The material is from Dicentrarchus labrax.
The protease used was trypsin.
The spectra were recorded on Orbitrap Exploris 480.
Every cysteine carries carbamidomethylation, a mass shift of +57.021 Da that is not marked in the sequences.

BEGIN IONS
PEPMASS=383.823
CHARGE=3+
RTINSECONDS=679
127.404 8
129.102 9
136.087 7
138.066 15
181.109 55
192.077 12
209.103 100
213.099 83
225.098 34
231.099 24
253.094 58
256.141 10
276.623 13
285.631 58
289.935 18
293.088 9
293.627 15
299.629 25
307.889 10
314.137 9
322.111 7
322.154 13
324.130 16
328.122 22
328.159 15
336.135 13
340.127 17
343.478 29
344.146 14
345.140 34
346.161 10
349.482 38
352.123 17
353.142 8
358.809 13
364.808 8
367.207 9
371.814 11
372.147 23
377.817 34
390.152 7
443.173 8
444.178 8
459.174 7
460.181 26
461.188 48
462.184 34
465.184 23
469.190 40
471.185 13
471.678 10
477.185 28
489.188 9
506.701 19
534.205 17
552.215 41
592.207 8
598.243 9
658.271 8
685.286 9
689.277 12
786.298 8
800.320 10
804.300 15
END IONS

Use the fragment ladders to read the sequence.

The precursor at m/z 383.823, charge 3+, has a neutral mass of 1148.447 Da.

y series (read from the C-terminus; start 19.018, water plus a proton):
y2 213.099: +194.081 = a gap (could be G + H, in either order)
y3 328.122: +115.023 = D
y4 465.184: +137.062 = H
y5 552.215: +87.031 = S
y6 689.277: +137.062 = H
y7 804.300: +115.023 = D
MH+ minus the last y ion: 345.15 = a gap that this step does not resolve

b series, read from the N-terminus, beginning at a proton (1.007):
b2 209.103: +208.096 = a gap (could be A + H, in either order)
b3 346.161: +137.058 = H
b4 461.188: +115.027 = D
b5 598.243: +137.055 = H
b6 685.286: +87.043 = S

These singly charged ions give only part of the sequence: <208.096>HDHSHD<194.081>.

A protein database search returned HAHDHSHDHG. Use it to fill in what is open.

208.096 Da is HA, whose residues add up to 208.096.
194.081 Da is HG, whose residues add up to 194.080.
The peptide's calculated mass is 1148.450 Da.

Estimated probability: 99%
Annotation:
  181.109 a2
  209.103 b2
  213.099 y2
  225.098 internal HS
  231.099 b4^2
  253.094 internal HD
  299.629 b5^2
  324.130 internal AHD
  328.122 y3
  336.135 y6-H2O^2
  340.127 internal DHS
  345.140 y6^2
  346.161 b3
  377.817 precursor-H2O^3
  390.152 internal HDH
  443.173 b4-H2O
  460.181 b8-H2O^2
  461.188 b4
  462.184 y8-H2O^2
  465.184 y4
  469.190 b8^2
  471.185 y8^2
  477.185 internal HDHS
  506.701 y9^2
  534.205 y5-H2O
  552.215 y5
  598.243 b5
  685.286 b6
  689.277 y6
  786.298 y7-H2O
  804.300 y7